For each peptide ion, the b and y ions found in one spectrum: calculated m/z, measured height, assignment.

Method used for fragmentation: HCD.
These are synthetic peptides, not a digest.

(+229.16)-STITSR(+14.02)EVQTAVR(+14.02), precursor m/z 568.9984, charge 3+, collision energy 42
189.135 100 y1+
288.203 6 y2+
317.202 11 b1+
344.211 1 y6++
359.240 10 y3+
418.250 35 b2+
445.269 5 b6++
460.288 23 y4+
493.791 2 y8++
509.790 9 b7++
531.334 30 b3+
537.307 6 y9++
559.324 19 b8++
587.831 4 y10++
588.346 33 y5+
623.354 21 b9++
632.382 24 b4+
644.373 6 y11++
673.878 37 b10++
687.415 31 y6+
694.896 9 y12++
709.396 29 b11++
719.414 11 b5+
758.930 10 b12++
816.457 30 y7+

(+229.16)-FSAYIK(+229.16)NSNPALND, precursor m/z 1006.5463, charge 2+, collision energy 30
248.088 3 y2+
361.172 5 y3+
377.239 16 b1+
464.271 10 b2+
529.262 33 y5+
535.308 11 b3+
641.882 12 b7++
643.305 2 y6+
685.398 12 b8++
698.371 15 b4+
742.419 92 b9++
790.945 17 b10++
811.455 12 b5+
826.464 100 b11++
883.006 77 b12++
940.028 52 b13++
1168.713 5 b6+
1201.637 8 y9+
1282.756 4 b7+
1314.721 3 y10+
1369.788 4 b8+
1477.785 3 y11+
1483.831 18 b9+
1548.822 1 y12+
1635.854 3 y13+

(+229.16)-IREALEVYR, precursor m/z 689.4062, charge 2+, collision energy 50
175.119 100 y1+
338.182 11 y2+
343.254 24 b1+
350.221 10 b4++
437.251 11 y3+
471.285 12 b6++
499.355 9 b2+
628.398 10 b3+
699.435 9 b4+
812.519 5 b5+
941.562 12 b6+

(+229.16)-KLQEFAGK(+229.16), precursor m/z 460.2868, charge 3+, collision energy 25
236.178 2 b2++
252.671 5 y3++
300.208 10 b3++
326.205 7 y4++
364.729 21 b4++
376.276 20 y1+
433.297 100 y2+
438.263 8 b5++
454.756 1 y6++
471.349 57 b2+
473.782 5 b6++
504.334 76 y3+
599.408 21 b3+
651.403 29 y4+
728.450 40 b4+
780.445 17 y5+
875.519 1 b5+

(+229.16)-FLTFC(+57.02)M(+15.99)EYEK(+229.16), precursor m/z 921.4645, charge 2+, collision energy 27
376.276 91 y1+
377.239 100 b1+
490.323 97 b2+
505.318 28 y2+
591.370 65 b3+
626.283 3 y7++
668.382 46 y3+
733.349 4 y9++
738.439 36 b4+
797.424 16 y4+
898.469 30 b5+
944.460 12 y5+
1045.505 5 b6+
1104.490 21 y6+
1174.547 14 b7+
1251.559 19 y7+
1337.611 5 b8+
1352.606 26 y8+
1465.690 15 y9+
1466.653 16 b9+

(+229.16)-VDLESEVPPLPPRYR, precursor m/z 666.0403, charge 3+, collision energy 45
175.119 29 y1+
296.172 3 y4++
329.239 26 b1+
338.182 8 y2+
344.698 27 y5++
401.240 3 y6++
444.266 100 b2+
449.767 12 y7++
494.283 1 y3+
498.293 11 y8++
557.350 45 b3+
591.336 8 y4+
686.392 76 b4+
688.389 36 y5+
773.424 58 b5+
801.473 7 y6+
898.526 22 y7+
902.467 66 b6+
995.578 15 y8+
1001.535 9 b7+
1094.647 1 y9+

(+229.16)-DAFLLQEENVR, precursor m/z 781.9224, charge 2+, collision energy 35
175.119 79 y1+
274.187 15 y2+
345.197 100 b1+
388.230 65 y3+
416.234 56 b2+
517.273 32 y4+
563.303 62 b3+
646.315 9 y5+
676.387 62 b4+
774.374 12 y6+
789.471 35 b5+
887.458 18 y7+
917.529 15 b6+
1000.542 15 y8+
1046.572 9 b7+
1147.611 12 y9+
1175.615 6 b8+
1218.648 24 y10+

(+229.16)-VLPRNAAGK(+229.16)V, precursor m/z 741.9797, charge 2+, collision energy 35
329.239 100 b1+
442.323 96 b2+
475.344 9 y2+
521.322 47 y8++
532.366 26 y3+
577.864 21 y9++
603.403 18 y4+
674.440 24 y5+
683.440 78 b9++
695.477 16 b4+
788.483 30 y6+
809.519 11 b5+
951.594 6 b7+
1008.615 6 b8+
1041.637 37 y8+
1154.721 30 y9+

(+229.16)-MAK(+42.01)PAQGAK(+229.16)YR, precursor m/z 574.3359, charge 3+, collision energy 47
175.119 45 y1+
301.680 11 b3++
338.182 9 y2+
361.211 58 b1+
383.742 4 y4++
432.248 57 b2+
476.282 6 y6++
560.327 24 y8++
602.353 100 b3+
645.380 7 y9++
823.499 17 y5+
951.557 8 y6+
1022.594 13 y7+
1119.647 46 y8+

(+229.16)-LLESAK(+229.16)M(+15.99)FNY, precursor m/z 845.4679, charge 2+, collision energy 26
343.254 42 b1+
456.338 37 b2+
550.858 26 b6++
585.381 57 b3+
624.375 23 b7++
672.413 11 b4+
697.910 44 b8++
743.450 21 b5+
754.931 100 b9++
947.486 16 y5+
1018.523 11 y6+
1100.708 12 b6+
1105.555 34 y7+
1234.598 34 y8+
1347.682 48 y9+